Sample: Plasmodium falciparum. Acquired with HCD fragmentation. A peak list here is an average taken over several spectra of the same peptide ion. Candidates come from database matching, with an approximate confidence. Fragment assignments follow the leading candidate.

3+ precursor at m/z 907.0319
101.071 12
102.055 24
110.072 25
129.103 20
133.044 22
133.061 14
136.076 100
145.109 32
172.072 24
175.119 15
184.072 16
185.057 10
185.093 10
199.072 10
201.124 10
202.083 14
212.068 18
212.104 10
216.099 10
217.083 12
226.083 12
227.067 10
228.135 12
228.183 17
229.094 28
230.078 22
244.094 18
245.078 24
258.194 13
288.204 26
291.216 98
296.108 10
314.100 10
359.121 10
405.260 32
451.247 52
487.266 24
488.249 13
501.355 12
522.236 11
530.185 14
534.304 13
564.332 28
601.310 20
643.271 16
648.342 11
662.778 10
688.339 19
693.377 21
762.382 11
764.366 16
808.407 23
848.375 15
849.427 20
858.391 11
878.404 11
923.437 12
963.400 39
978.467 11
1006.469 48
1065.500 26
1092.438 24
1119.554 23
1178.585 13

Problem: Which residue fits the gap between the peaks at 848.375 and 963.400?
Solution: Here the gap is 115.025, a match for aspartate (D) with its residue mass of 115.027.

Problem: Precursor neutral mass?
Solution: With 1.00728 as the proton mass, (m/z − 1.00728) × 3 = 2718.074 Da.

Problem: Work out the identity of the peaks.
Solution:
- 102.055: E immonium
- 133.044: C(cam) immonium
- 136.076: Y immonium
- 145.109: intact tag
- 184.072: int(NS-H2O)
- 199.072: int(ES-H2O)
- 202.083: int(NS)
- 217.083: int(ES)
- 227.067: int(DE-H2O)
- 230.078: int(ND)
- 245.078: int(DE)
- 258.194: b1
- 291.216: y1
- 451.247: y2
- 487.266: b3
- 564.332: y3
- 601.310: b4
- 688.339: b5
- 693.377: y4
- 808.407: y5
- 848.375: b6
- 923.437: y6
- 963.400: b7
- 1006.469: y7-H3PO4
- 1092.438: b8
- 1119.554: y8-H3PO4

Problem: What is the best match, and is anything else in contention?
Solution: [iTRAQ4plex]-LNDNSC[Carbamidomethyl]DESC[Carbamidomethyl]YIT[Phospho]DDELC[Carbamidomethyl]K[iTRAQ4plex]
Certainty: 95%